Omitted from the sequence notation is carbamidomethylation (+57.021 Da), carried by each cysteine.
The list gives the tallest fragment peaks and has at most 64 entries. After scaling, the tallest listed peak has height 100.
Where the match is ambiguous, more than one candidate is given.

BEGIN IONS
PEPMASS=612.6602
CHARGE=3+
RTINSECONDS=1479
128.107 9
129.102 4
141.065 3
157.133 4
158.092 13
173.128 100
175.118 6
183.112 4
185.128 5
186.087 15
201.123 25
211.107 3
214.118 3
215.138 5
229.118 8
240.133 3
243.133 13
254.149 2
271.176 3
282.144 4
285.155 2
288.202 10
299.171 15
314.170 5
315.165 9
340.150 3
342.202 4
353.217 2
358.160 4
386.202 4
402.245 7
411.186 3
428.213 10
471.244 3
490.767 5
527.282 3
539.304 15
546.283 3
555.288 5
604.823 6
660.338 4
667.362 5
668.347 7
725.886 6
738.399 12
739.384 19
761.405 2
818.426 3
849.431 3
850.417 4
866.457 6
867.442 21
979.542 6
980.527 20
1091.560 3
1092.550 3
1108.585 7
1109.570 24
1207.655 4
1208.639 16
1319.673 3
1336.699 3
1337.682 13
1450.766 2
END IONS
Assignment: TVNALEVELQAQ(+0.98)HNLR (prob. 70%) or TVNALEVELQ(+0.98)AQHNLR (prob. 25%)
Positional isomers that this scan does not fully resolve.
Observed mass: 1834.959 Da
Identified fragments (first sequence): 157.133 [internal-AL-28] | 158.092 [y1-17] | 173.128 [a2] | 175.118 [y1] | 183.112 [b2-18] | 185.128 [internal-AL] | 186.087 [internal-NA] | 201.123 [b2] | 211.107 [internal-EV-18] | 214.118 [internal-VN] | 215.138 [internal-LE-28] | 229.118 [internal-EV] | 243.133 [internal-LE] | 271.176 [y2-17] | 285.155 [internal-VNA] | 288.202 [y2] | 299.171 [internal-NAL] | 314.170 [internal-ALE] | 315.165 [b3] | 340.150 [internal-EVE-18] | 342.202 [internal-LEV] | 358.160 [internal-EVE] | 386.202 [b4] | 402.245 [y3] | 428.213 [internal-NALE] | 471.244 [internal-LEVE] | 490.767 [y8^2] | 539.304 [y4] | 546.283 [y9-18^2] | 555.288 [y9^2] | 604.823 [y10^2] | 660.338 [y11-18^2] | 668.347 [y5] | 725.886 [y12^2] | 739.384 [y6] | 761.405 [y13^2] | 818.426 [y14^2] | 850.417 [y7-17] | 867.442 [y7] | 980.527 [y8] | 1091.560 [y9-18] | 1092.550 [y9-17] | 1109.570 [y9] | 1208.639 [y10] | 1319.673 [y11-18] | 1337.682 [y11] | 1450.766 [y12]

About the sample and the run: Sample organism: Mus musculus. Experimental condition: treatment: anti-MCCA antibody pull-down. Protease used: trypsin. The mass spectrometer used was Q Exactive, with HCD as the fragmentation method.